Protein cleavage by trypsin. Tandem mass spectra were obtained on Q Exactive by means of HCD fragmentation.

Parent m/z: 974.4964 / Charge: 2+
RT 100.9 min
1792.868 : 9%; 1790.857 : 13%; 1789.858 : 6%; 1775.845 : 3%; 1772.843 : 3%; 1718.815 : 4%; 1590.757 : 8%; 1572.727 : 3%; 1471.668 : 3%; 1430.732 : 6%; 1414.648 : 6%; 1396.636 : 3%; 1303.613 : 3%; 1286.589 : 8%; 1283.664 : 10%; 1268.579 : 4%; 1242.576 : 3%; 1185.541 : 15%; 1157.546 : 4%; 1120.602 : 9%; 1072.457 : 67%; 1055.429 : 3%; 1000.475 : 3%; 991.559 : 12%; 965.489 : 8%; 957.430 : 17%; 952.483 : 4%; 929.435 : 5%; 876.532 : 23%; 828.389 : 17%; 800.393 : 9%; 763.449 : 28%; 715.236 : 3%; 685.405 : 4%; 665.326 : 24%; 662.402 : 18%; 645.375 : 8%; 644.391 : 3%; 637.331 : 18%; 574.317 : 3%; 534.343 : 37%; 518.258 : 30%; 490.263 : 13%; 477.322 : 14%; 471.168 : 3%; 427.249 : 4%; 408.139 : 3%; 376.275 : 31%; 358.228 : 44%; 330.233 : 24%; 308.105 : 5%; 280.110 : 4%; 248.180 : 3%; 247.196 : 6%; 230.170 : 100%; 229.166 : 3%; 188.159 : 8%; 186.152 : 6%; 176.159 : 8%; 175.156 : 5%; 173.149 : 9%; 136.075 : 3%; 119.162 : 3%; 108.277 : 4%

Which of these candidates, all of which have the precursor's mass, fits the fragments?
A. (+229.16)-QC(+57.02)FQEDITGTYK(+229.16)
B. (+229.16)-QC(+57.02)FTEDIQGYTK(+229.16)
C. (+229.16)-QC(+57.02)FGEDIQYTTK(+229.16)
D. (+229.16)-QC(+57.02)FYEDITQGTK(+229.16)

(+229.16)-QC(+57.02)FYEDITQGTK(+229.16), candidate D. Matched ions (b and y): 8 for A, 10 for B, 10 for C and 22 for D.

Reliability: very high
Ion assignments:
136.075,immonium Y
230.170,tag ion
280.110,int C(+57.02)F-CO
308.105,int C(+57.02)F
330.233,a1
358.228,b1
376.275,y1
408.139,int YED
471.168,int C(+57.02)FY
477.322,y2
490.263,a2
518.258,b2
534.343,y3
637.331,a3
644.391,y4-H2O
645.375,y4-NH3
662.402,y4
665.326,b3
763.449,y5
800.393,a4
828.389,b4
876.532,y6
929.435,a5
957.430,b5
965.489,parent-H2O^2
991.559,y7
1055.429,b6-NH3
1072.457,b6
1120.602,y8
1157.546,a7
1185.541,b7
1268.579,b8-H2O
1283.664,y9
1286.589,b8
1396.636,b9-H2O
1414.648,b9
1430.732,y10
1471.668,b10
1572.727,b11
1590.757,y11